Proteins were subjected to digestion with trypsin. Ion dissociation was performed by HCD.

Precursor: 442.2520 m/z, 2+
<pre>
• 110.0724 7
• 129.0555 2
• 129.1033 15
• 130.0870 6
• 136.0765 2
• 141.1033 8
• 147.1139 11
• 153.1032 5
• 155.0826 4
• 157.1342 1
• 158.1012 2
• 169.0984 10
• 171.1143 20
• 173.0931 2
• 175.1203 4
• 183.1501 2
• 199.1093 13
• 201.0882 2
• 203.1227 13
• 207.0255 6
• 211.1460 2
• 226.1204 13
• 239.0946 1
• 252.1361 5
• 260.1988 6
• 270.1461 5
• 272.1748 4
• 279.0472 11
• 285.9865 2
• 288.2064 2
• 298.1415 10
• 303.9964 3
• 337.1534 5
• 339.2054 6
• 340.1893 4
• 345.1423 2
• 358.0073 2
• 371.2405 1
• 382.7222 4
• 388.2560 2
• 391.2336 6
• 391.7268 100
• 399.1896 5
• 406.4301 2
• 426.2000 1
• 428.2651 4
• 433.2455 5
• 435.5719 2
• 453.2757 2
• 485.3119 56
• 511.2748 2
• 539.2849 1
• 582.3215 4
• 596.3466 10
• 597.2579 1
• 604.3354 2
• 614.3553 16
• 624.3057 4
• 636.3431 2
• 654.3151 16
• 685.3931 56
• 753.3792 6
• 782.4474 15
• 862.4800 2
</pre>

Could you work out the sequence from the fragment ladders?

At charge 2+, a precursor m/z of 442.2520 gives a neutral mass of 882.489 Da.

From the C-terminus, the y series, with water plus one proton (19.018) as its origin:
y1 147.1139: +128.0961 = K
y2 260.1988: +113.0849 = L/I
y3 388.2560: +128.0572 = Q
y4 485.3119: +97.0559 = P
y5 614.3553: +129.0434 = maybe E
y6 685.3931: +71.0378 = A
y7 782.4474: +97.0543 = P
Beyond the last y ion, up to the whole peptide (MH+): 101.05 = T

We read the b series from the N-terminus, starting from a proton (1.007):
b2 199.1093: +198.1020 = possibly P + T
b3 270.1461: +71.0368 = A
b4 399.1896: +129.0435 = maybe E
b6 624.3057: +225.1161 = possibly P + Q
Subtracting water and the last b ion from MH+: 241.18 = possibly K + L/I

Putting the steps together: TPA(129.0435 Da)PQLK. This is not a full sequence. Any L could be I.

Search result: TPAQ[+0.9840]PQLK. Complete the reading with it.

- Q[+0.9840]: calculated 129.043, observed 129.0435
Calculated mass 882.481 Da; observed 882.489 Da.

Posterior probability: 0.99
Assigned peaks:
  391.7268 y7 2+
  685.3931 y6
  485.3119 y4
  171.1143 a2
  614.3553 y5
  129.1033 y1-H2O
  782.4474 y7
  199.1093 b2
  226.1204 int PQ
  147.1139 y1
  169.0984 int PA
  298.1415 int PAQ[+0.9840]
  141.1033 int PA-CO
  130.0870 y1-NH3
  260.1988 y2
  339.2054 int PQL
  270.1461 b3
  252.1361 b3-H2O
  399.1896 b4
  433.2455 precursor-H2O 2+
  624.3057 b6
  636.3431 int PAQ[+0.9840]PQL
  388.2560 y3
  201.0882 int AQ[+0.9840]
  173.0931 int AQ[+0.9840]-CO
  426.2000 int AQ[+0.9840]PQ